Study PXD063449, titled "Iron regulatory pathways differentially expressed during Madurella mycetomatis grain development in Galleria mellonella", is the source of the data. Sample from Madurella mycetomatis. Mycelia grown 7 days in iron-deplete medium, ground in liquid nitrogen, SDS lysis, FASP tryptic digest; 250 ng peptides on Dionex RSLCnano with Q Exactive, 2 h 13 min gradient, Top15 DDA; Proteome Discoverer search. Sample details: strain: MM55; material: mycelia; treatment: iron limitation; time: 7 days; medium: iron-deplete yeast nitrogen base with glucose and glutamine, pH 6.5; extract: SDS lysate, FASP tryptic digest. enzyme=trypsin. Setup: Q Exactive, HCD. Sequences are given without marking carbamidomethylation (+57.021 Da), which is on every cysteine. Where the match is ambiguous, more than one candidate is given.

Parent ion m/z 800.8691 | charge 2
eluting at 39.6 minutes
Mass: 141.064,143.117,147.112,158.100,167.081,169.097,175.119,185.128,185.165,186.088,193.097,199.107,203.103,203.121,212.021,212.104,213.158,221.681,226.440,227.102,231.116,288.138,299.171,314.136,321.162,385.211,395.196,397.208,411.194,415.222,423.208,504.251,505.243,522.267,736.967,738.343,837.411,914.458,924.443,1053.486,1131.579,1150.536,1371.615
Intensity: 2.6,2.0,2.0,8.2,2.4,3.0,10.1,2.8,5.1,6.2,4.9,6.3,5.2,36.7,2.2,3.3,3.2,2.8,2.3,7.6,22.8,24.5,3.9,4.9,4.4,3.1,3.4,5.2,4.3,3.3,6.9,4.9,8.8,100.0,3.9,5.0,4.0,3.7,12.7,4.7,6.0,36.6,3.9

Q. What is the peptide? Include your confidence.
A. {"MVGYPESVTDPSYR": 0.99}

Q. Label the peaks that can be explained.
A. 522.267 y4; 203.121 a2; 1150.536 y10; 288.138 b3; 231.116 b2; 924.443 y8; 175.119 y1; 505.243 y4-NH3; 227.102 int(PE); 199.107 int(PE-CO); 738.343 y6; 314.136 int(PES); 1053.486 y9; 837.411 y7

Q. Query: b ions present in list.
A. b2 and b3.

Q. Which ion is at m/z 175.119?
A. m/z: 175.119 | Ion: y1 | Description: the last residue (R), charge 1+

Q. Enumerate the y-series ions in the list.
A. y1, y4, y6, y7, y8, y9 and y10.